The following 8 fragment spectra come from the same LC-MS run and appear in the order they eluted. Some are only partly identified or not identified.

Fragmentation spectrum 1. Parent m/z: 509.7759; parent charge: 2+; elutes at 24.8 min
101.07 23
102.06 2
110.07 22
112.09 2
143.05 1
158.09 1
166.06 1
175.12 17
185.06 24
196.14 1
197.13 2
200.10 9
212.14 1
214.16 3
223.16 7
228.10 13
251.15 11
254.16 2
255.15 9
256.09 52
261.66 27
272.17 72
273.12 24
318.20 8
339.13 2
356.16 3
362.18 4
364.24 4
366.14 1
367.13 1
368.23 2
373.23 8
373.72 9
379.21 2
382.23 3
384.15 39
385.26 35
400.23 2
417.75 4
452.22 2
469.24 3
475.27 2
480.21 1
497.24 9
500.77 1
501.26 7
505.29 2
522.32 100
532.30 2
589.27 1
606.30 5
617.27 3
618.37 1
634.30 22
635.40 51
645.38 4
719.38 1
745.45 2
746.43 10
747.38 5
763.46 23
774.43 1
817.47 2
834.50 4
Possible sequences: {"S[-18.0106]DAQIHIPR": 0.70, "SD[-18.0106]AQIHIPR": 0.20}
Peaks accounted for (first sequence):
522.32: y4
272.17: y2
256.09: b3
635.40: y5
384.15: b4
385.26: y3
261.66: y4++
185.06: b2
101.07: imm. Q
763.46: y6
110.07: imm. H
634.30: b6
175.12: y1
228.10: a3
251.15: int(IH)
746.43: y6-NH3
255.15: y2-NH3
373.72: y6-NH3++
497.24: b5
200.10: int(AQ)
318.20: y5++
501.26: precursor-NH3++
223.16: int(IH-CO)
606.30: a6
747.38: b7
417.75: y7++
834.50: y7
364.24: int(IHI)
617.27: b6-NH3
382.23: y6++
469.24: a5
356.16: a4
475.27: y8++
112.09: imm. R-NH3
379.21: int(QIH)
254.16: y2-H2O
368.23: y3-NH3
817.47: y7-NH3
505.29: y4-NH3
500.77: precursor-H2O++
618.37: y5-NH3
158.09: y1-NH3
366.14: b4-H2O
719.38: a7
480.21: b5-NH3
367.13: b4-NH3

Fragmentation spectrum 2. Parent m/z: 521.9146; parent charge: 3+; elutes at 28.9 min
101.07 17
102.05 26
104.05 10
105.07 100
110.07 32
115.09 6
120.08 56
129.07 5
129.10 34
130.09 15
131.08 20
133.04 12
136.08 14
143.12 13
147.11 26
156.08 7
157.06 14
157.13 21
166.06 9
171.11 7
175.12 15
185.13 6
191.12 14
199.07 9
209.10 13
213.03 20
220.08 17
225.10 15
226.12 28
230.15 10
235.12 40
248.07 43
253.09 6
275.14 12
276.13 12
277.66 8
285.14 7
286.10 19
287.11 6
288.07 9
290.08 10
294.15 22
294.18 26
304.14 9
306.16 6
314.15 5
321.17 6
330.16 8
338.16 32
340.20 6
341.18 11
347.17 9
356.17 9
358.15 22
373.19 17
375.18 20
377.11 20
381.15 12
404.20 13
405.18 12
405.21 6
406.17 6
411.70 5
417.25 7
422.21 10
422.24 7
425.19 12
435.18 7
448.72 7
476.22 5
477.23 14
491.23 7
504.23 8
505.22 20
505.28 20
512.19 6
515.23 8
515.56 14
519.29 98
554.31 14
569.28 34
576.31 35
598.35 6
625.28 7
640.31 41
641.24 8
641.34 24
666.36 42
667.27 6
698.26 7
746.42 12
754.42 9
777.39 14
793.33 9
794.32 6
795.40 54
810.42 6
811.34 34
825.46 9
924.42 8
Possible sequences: {"LN[+0.9840]HQMEGLAFQM[+15.9949]K": 0.65, "LNHQ[+0.9840]MEGLAFQM[+15.9949]K": 0.25}
Peaks accounted for (first sequence):
120.08: imm. F
640.31: y5
576.31: y5-CH4SO
129.10: y1-H2O
811.34: b7
569.28: y4
110.07: imm. H
102.05: imm. E
147.11: y1
294.15: y2
505.28: y4-CH4SO
101.07: imm. Q
130.09: y1-NH3
404.20: y3-H2O
405.18: y3-NH3
381.15: int(N[+0.9840]HQ)
746.42: y7-CH4SO
422.21: y3
230.15: y2-CH4SO
104.05: imm. M
793.33: b7-H2O
347.17: int(AFQ)
924.42: b8
625.28: b5
285.14: y4++
810.42: y7
406.17: b7++
794.32: b7-NH3
512.19: int(N[+0.9840]HQM)
476.22: b4-H2O

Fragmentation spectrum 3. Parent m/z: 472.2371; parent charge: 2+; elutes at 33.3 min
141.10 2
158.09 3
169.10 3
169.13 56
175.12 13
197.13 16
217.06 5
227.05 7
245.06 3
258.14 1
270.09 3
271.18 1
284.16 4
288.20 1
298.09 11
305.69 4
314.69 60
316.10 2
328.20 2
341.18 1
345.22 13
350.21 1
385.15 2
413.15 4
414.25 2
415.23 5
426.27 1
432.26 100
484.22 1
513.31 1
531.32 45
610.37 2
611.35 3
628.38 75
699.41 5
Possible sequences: {"C[+39.9949]TAPVSGLR": 0.75, "another sequence or form": 0.25}
Peaks accounted for:
432.26: y4
628.38: y6
314.69: y6++
169.13: int(PV-CO)
531.32: y5
197.13: int(PV)
345.22: y3
175.12: y1
298.09: b3-H2O
227.05: b2-H2O
699.41: y7
415.23: y4-NH3
217.06: a2
284.16: int(PVS)
305.69: y6-H2O++
413.15: b4
169.10: int(AP)
611.35: y6-NH3
245.06: b2
158.09: y1-NH3
610.37: y6-H2O
141.10: int(AP-CO)
385.15: a4
316.10: b3
414.25: y4-H2O
328.20: y3-NH3
513.31: y5-H2O
258.14: int(SGL)
271.18: y2-NH3
288.20: y2
350.21: y7++
341.18: int(PVSG)

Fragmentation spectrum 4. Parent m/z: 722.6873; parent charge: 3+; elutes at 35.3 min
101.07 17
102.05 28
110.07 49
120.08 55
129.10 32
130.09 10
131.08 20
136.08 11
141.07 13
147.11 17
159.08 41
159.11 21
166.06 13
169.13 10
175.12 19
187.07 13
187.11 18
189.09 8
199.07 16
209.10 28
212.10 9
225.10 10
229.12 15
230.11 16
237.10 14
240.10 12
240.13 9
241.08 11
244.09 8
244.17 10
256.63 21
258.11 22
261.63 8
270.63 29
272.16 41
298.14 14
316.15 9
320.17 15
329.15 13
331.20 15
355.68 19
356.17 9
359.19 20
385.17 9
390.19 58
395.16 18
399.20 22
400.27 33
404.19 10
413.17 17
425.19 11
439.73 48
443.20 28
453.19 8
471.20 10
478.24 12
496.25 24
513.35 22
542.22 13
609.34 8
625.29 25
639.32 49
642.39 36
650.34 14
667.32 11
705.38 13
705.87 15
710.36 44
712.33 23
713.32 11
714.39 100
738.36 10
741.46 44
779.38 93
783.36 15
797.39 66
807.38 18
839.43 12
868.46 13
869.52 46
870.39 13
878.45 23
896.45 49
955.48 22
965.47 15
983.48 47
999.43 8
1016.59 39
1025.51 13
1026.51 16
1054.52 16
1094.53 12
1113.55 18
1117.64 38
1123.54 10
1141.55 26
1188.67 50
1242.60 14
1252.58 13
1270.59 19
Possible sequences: {"HAFSPVASVESASGETLHS[+27.9949]PK": 0.75, "another sequence or form": 0.25}
Peaks accounted for:
779.38: b8-H2O
797.39: b8
390.19: b8-H2O++
120.08: imm. F
639.32: b6
896.45: b9
110.07: imm. H
439.73: b9-H2O++
983.48: y9
710.36: b7
159.08: int(AS)
129.10: y1-H2O
270.63: b5++
209.10: b2
443.20: b4
102.05: imm. E
1141.55: y11
496.25: y4
878.45: b9-H2O
399.20: b8++
159.11: int(SV-CO)
131.08: int(AS-CO)
359.19: y3
355.68: b7++
187.11: int(SV)
147.11: y1
1054.52: y10
1026.51: b10 13C
229.12: int(VE)
965.47: y9-H2O
320.17: b6++
298.14: int(SVE-H2O)
187.07: int(GE)
1025.51: b10
141.07: int(AS-H2O)
839.43: y7
478.24: y4-H2O
1094.53: b11-H2O
425.19: b4-H2O
1123.54: y11-H2O
244.17: y2
130.09: y1-NH3
316.15: int(SVE)
356.17: b3
261.63: b5-H2O++
609.34: y5

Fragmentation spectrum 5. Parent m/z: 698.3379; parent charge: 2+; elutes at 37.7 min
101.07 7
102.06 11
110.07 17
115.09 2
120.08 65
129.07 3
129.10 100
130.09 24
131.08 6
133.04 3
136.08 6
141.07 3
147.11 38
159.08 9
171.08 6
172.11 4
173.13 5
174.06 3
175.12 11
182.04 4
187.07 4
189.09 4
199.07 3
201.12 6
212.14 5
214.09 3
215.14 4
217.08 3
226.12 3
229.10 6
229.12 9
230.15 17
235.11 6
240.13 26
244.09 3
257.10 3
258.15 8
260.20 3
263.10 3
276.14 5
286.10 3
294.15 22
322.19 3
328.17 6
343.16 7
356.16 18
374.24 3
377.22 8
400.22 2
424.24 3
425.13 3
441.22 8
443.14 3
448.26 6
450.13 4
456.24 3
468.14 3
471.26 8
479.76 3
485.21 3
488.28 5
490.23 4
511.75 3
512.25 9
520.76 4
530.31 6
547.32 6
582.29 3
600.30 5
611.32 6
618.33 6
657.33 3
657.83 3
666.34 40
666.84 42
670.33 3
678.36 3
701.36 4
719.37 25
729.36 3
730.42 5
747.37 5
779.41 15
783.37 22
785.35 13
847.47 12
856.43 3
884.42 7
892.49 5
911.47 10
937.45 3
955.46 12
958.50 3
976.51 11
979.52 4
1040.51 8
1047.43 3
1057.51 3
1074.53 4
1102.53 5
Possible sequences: {"C[+39.9949]LVEKGDVAFM[+15.9949]K": 0.75, "another sequence or form": 0.25}
Peaks accounted for:
129.10: y1-H2O
120.08: imm. F
666.84: precursor-CH4SO++ 13C
666.34: precursor-CH4SO++
147.11: y1
719.37: y7-CH4SO
130.09: y1-NH3
294.15: y2
783.37: y7
356.16: b3
230.15: y2-CH4SO
785.35: b7
847.47: y8-CH4SO
955.46: b9
102.06: imm. E
976.51: y9-CH4SO
911.47: y8
512.25: y4
377.22: y3-CH4SO
441.22: y3
1040.51: y9
884.42: b8
343.16: int(GDVA)
547.32: y5-CH4SO
448.26: y4-CH4SO
328.17: a3
611.32: y5
229.10: a2
618.33: y11-NH3++
276.14: y2-H2O
1102.53: b10
520.76: y9++
1074.53: a10
670.33: b6
257.10: b2
456.24: y8++
511.75: y9-H2O++
424.24: y8-CH4SO++
485.21: b4
937.45: b9-H2O
856.43: a8
400.22: int(KGDV)

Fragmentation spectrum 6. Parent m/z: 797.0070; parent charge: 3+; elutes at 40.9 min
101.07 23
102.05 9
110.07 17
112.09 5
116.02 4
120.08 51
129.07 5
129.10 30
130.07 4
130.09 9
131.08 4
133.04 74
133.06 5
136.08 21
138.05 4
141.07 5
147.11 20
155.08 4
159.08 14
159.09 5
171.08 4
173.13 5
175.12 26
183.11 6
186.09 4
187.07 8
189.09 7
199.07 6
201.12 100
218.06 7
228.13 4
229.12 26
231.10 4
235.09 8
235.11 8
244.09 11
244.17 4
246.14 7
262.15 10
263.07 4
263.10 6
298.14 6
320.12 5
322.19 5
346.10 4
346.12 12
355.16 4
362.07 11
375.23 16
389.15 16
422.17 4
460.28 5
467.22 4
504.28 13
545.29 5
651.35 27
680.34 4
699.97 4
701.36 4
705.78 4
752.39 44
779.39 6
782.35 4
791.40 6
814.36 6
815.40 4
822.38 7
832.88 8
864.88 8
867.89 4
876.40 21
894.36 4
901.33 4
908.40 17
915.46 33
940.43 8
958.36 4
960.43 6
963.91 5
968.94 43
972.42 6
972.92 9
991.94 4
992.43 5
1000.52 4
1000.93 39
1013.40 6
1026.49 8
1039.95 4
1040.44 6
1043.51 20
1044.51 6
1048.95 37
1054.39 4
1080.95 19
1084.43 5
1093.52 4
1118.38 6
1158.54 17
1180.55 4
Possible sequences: unidentified

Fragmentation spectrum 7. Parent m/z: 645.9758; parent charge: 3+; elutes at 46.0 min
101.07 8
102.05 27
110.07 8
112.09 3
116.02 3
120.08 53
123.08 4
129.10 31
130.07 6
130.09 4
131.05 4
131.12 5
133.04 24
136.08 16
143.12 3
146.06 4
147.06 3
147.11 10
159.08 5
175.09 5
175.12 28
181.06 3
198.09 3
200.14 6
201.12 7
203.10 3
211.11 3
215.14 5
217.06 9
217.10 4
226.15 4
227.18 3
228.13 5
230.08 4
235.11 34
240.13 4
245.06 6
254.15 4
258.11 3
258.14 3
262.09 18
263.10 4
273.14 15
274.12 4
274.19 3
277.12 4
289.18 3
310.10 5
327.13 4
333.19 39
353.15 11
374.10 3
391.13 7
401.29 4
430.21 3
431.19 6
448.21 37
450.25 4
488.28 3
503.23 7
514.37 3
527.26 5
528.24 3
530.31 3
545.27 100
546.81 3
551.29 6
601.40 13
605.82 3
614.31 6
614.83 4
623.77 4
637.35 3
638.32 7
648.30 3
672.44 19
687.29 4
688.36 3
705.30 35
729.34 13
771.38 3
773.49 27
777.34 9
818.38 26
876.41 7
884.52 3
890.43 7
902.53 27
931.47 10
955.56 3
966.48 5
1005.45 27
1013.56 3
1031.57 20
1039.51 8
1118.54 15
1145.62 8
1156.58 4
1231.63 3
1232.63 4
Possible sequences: {"NLKQ[+0.9840]EDFELLC[+57.0215]PDGTR": 0.60, "N[+0.9840]LKQEDFELLC[+57.0215]PDGTR": 0.35}
Peaks accounted for (first sequence):
545.27: y5
120.08: imm. F
333.19: y3
448.21: y4
705.30: y6
235.11: int(DF-CO)
175.12: y1
102.05: imm. E
1005.45: b8
818.38: y7
133.04: imm. C(cam)
273.14: y5++
1118.54: b9
729.34: b6
353.15: y6++
931.47: y8
876.41: b7
503.23: b8++
200.14: a2
614.31: b5
431.19: y4-NH3
527.26: y5-H2O
159.08: int(GT)
228.13: b2
687.29: y6-H2O
277.12: int(FE)
263.10: int(DF)
274.12: int(LC[+57.0215])
1232.63: b10 13C
430.21: y4-H2O
258.14: int(KQ[+0.9840])
1231.63: b10
211.11: b2-NH3
112.09: imm. R-NH3
227.18: int(LL)
528.24: y5-NH3

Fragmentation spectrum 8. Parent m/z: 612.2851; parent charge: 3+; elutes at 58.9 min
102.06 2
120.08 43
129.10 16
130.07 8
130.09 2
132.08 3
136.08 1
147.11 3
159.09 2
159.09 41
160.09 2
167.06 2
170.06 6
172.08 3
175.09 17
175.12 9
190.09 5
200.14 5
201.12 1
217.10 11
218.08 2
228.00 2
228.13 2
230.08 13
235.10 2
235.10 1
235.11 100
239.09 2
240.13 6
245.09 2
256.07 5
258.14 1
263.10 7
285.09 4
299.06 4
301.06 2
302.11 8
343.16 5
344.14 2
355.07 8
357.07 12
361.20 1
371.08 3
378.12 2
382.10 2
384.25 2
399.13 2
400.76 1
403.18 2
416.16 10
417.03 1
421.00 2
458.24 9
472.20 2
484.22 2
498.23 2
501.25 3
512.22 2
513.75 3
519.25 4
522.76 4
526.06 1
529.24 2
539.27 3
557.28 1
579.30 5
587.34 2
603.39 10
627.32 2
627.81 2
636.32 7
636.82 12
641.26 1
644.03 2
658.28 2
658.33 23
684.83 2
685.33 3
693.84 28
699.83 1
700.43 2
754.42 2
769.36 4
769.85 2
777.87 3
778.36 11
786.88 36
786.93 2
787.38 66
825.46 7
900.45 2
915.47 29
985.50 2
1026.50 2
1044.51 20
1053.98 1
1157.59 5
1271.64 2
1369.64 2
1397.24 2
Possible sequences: {"DFWDNLEKETD[-18.0106]WVR": 0.85, "another sequence or form": 0.15}
Peaks accounted for:
235.11: a2
787.38: y6
120.08: imm. F
159.09: imm. W
786.88: y12++
915.47: y7
693.84: y11++
658.33: y5
1044.51: y8
230.08: int(DN)
778.36: y12-NH3++
416.16: int(WDN)
175.12: y1
458.24: y7++
302.11: int(WD)
636.32: y10++
263.10: b2
240.13: int(EK-H2O)
343.16: int(DNL)
579.30: y9++
200.14: int(NL-CO)
1157.59: y9
769.36: y6-H2O
522.76: y8++
685.33: y11-NH3++
777.87: y12-H2O++
513.75: y8-H2O++
539.27: y4-H2O
1026.50: y8-H2O
1271.64: y10
102.06: imm. E
472.20: int(DNLE)
228.13: int(NL)
684.83: y11-H2O++
245.09: b2-H2O
529.24: int(WDNL)
1369.64: y11-NH3
627.81: y10-NH3++
627.32: y10-H2O++
484.22: int(TD[-18.0106]WV)
258.14: int(EK)
557.28: y4

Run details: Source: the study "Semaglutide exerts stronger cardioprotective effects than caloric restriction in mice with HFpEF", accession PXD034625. The sample originates from Mus musculus. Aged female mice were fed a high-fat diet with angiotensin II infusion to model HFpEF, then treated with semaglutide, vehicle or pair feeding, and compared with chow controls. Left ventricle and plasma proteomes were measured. Sample details: material: blood plasma. The protease here was trypsin. These are HCD spectra.